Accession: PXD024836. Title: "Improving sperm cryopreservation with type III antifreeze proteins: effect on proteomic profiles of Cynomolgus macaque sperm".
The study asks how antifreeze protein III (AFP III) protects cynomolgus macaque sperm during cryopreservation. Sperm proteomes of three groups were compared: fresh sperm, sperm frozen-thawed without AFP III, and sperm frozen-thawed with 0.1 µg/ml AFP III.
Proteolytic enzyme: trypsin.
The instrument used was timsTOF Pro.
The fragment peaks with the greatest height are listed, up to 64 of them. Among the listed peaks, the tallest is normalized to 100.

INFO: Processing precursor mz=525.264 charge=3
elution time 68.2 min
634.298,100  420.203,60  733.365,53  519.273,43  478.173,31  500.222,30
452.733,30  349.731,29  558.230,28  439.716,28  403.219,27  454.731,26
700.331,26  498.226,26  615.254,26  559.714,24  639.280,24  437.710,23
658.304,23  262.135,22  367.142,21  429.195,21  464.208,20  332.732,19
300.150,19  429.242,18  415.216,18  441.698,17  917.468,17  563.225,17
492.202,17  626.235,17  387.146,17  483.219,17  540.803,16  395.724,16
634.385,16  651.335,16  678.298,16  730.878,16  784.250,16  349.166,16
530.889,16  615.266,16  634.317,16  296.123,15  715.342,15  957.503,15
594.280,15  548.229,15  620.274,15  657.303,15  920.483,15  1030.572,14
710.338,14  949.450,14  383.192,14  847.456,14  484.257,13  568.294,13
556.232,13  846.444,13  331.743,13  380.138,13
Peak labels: {"262.135": "y2", "349.166": "y3", "420.203": "y4", "519.273": "y5", "634.298": "y6", "733.365": "y7", "846.444": "y8", "917.468": "y9", "1030.572": "y10", "300.150": "b3", "657.303": "b6", "715.342": "y7-H2O", "415.216": "y8-NH3^2", "639.280": "b6-H2O", "710.338": "b7-H2O", "429.195": "internal LADE"}
Peptide: DLADELALVDVASDK (99%)
Formula: C67H112N16O27
Matched intensity: 34%
Bonds covered: 10 of 14
Observed mass: 1572.770 Da